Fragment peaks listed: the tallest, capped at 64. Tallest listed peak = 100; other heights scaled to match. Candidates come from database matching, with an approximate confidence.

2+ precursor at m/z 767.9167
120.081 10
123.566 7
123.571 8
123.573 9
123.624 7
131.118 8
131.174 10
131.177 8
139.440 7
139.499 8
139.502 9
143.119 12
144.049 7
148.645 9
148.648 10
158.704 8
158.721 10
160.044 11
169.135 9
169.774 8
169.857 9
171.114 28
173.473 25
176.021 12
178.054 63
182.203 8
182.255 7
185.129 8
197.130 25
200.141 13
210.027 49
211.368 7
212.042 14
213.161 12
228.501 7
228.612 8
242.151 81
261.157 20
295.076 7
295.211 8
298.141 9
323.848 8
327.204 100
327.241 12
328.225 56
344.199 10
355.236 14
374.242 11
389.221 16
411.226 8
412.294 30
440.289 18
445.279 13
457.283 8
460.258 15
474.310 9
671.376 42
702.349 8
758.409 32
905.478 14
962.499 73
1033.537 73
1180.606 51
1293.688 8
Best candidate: GIALFAGFSPEAINK (confidence 0.99)
Mods: none
Formula: C72H111N17O20
Mass error: -0.2 ppm
Intensity explained: 43%
Cleavages seen: 11 of 14
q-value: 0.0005
Precursor neutral mass: 1533.819 Da
Order not fixed by the main ion series: G1-I2, P10-E11, N14-K15
Peak annotations: imm. F = 120.081, a2 = 143.119, b2 = 171.114, b3 = 242.151, y2 = 261.157, PEA internal = 298.141, a4 = 327.241, b4 = 355.236, y3 = 374.242, LFAG internal = 389.221, PEAI internal = 411.226, y4 = 445.279, y6 = 671.376, y7 = 758.409, y8 = 905.478, y9 = 962.499, y10 = 1033.537, y11 = 1180.606, y12 = 1293.688

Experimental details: The sample was obtained from Candidatus Kuenenia stuttgartensis. Recorded for this sample: run type: fraction series; strain: CSTR1; material: cell extract; extract: size exclusion fraction F17 (0.5 mL); fraction: F17. The protease here was trypsin. These are HCD spectra acquired on Orbitrap Fusion.